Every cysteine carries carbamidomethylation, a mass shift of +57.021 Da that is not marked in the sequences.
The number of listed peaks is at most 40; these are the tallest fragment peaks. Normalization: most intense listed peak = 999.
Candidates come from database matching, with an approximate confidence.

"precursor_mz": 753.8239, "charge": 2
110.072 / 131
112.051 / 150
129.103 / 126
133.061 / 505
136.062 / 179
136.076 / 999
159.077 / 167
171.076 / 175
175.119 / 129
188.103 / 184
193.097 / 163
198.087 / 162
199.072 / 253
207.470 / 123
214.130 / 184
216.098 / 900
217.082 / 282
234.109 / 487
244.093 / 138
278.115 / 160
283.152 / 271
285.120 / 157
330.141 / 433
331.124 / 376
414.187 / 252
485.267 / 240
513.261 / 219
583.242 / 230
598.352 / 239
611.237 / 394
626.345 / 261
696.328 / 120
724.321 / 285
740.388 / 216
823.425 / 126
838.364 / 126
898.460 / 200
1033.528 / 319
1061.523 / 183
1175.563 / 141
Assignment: RGS[Phospho]MVINTGYNTN [0.99]
Modifications: phosphorylation on S3 | Chemical formula: C58H96N19O24PS | Matched intensity: 69% | Cleavages seen: 6 of 12 | Observed mass: 1505.633 Da | Termini: one end was not made by the enzyme | Order taken from the database: R1-G2, S3-V5, T8-N11
Matched peaks: 136.076 imm. Y | 216.098 y2-18 | 133.061 y1 | 234.109 y2 | 330.141 y3-18 | 611.237 b5 | 331.124 y3-17 | 724.321 b6 | 217.082 y2-17 | 283.152 b3-98 | 626.345 b6-98 | 583.242 a5 | 513.261 b5-98 | 740.388 b7-98 | 898.460 b9-98 | 214.130 b2 | 1061.523 b10-98 | 159.077 internal TG | 278.115 internal YN | 1175.563 b11-98 | 838.364 b7 | 696.328 a6

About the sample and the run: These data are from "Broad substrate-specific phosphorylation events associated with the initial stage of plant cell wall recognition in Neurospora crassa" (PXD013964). The sample originates from Neurospora crassa. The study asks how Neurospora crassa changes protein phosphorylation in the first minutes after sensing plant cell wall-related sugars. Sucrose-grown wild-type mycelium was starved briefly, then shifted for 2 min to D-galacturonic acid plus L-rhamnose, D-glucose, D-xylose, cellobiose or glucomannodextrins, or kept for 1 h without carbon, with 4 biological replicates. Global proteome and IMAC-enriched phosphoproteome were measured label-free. Digestion: trypsin. Mass spectrometer used: Q Exactive.